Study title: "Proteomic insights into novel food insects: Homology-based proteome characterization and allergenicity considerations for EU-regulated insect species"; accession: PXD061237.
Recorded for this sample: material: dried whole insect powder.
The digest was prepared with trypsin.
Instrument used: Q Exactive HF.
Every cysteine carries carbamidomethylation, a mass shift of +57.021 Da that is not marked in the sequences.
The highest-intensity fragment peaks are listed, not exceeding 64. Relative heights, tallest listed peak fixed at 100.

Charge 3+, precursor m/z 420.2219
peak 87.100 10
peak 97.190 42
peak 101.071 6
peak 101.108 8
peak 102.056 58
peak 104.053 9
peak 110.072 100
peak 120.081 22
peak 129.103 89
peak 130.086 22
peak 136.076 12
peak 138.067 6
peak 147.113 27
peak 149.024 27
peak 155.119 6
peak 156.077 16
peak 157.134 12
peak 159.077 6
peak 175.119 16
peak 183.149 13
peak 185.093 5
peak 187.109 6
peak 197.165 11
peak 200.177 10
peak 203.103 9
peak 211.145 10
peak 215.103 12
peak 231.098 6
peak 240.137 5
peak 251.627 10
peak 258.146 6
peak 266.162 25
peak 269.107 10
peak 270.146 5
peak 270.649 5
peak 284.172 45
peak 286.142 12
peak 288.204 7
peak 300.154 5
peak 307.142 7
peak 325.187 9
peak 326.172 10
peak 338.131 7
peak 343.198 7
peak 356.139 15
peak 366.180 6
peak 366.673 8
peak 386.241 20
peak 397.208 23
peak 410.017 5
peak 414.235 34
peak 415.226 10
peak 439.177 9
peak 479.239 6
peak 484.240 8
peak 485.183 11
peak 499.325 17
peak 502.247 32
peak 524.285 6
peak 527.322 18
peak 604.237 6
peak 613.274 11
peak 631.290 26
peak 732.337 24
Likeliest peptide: KVDALTESMHK
Probability: 99%
Molecular formula: C53H91N15O18S
Calculated mass: 1257.6387 Da
Matched intensity: 73%
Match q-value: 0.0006
From protein: Eukaryotic initiation factor 4A (A0A7M1Y7K2)
Precursor neutral mass: 1257.644 Da
Order not shown by the fragments: K1-D3, S8-M9
Peak identities:
peak 87.100 10 = unknown
peak 97.190 42 = unknown
peak 101.071 6 = unknown
peak 101.108 8 = a1
peak 102.056 58 = Imm-E
peak 104.053 9 = Imm-M
peak 110.072 100 = Imm-H
peak 120.081 22 = unknown
peak 129.103 89 = y1-H2O
peak 130.086 22 = y1-NH3
peak 136.076 12 = unknown
peak 138.067 6 = unknown
peak 147.113 27 = y1
peak 149.024 27 = unknown
peak 155.119 6 = unknown
peak 156.077 16 = unknown
peak 157.134 12 = unknown
peak 159.077 6 = unknown
peak 175.119 16 = unknown
peak 183.149 13 = unknown
peak 185.093 5 = unknown
peak 187.109 6 = int VD-CO
peak 197.165 11 = unknown
peak 200.177 10 = a2
peak 203.103 9 = int TE-CO
peak 211.145 10 = b2-NH3
peak 215.103 12 = int VD
peak 231.098 6 = int TE
peak 240.137 5 = unknown
peak 251.627 10 = y4^2
peak 258.146 6 = unknown
peak 266.162 25 = y2-H2O
peak 269.107 10 = int MH
peak 270.146 5 = unknown
peak 270.649 5 = unknown
peak 284.172 45 = y2
peak 286.142 12 = int VDA
peak 288.204 7 = unknown
peak 300.154 5 = int DAL
peak 307.142 7 = y5-H2O^2
peak 325.187 9 = b3-H2O
peak 326.172 10 = b3-NH3
peak 338.131 7 = int SMH-H2O
peak 343.198 7 = b3
peak 356.139 15 = int SMH
peak 366.180 6 = unknown
peak 366.673 8 = y6^2
peak 386.241 20 = a4
peak 397.208 23 = b4-NH3
peak 410.017 5 = unknown
peak 414.235 34 = b4
peak 415.226 10 = unknown
peak 439.177 9 = unknown
peak 479.239 6 = b9-H2O^2
peak 484.240 8 = y4-H2O
peak 485.183 11 = int ESMH
peak 499.325 17 = a5
peak 502.247 32 = y4
peak 524.285 6 = unknown
peak 527.322 18 = b5
peak 604.237 6 = unknown
peak 613.274 11 = y5-H2O
peak 631.290 26 = y5
peak 732.337 24 = y6